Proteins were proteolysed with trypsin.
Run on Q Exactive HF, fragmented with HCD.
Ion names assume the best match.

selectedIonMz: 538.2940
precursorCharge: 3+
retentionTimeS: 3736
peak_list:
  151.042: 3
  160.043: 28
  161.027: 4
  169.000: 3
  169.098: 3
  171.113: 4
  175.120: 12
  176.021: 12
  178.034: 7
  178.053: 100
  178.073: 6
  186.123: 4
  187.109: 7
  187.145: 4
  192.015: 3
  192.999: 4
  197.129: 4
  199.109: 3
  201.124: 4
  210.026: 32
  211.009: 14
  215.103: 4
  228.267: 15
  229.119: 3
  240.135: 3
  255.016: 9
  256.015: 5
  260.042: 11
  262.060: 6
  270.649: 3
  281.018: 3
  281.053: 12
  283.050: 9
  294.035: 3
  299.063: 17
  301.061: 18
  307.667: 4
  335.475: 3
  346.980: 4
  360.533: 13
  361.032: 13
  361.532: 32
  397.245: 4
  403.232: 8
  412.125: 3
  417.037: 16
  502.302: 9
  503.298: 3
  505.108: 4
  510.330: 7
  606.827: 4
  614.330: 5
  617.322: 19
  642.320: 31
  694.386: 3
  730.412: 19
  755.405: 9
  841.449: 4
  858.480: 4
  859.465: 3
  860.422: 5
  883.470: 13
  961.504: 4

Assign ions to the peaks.
m/z 175.120: y1
m/z 403.232: y3
m/z 502.302: y4
m/z 614.330: a5
m/z 617.322: y5
m/z 642.320: b5
m/z 730.412: y6
m/z 755.405: b6
m/z 841.449: y7-NH3
m/z 858.480: y7
m/z 883.470: b7

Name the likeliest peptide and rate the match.
1. IRNEEIQIDVVER (prob. 0.99)

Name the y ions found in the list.
y1, y3, y4, y5, y6 and y7.

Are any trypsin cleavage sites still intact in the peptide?
1; cleavage was missed after R2.

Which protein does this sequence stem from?
Flotillin-2 isoform X1 (LOC112453312, A0A6J1PJH7, Temnothorax curvispinosus), residues 252 to 264; the same sequence is also encoded elsewhere (other genes: 1).

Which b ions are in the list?
b5, b6 and b7.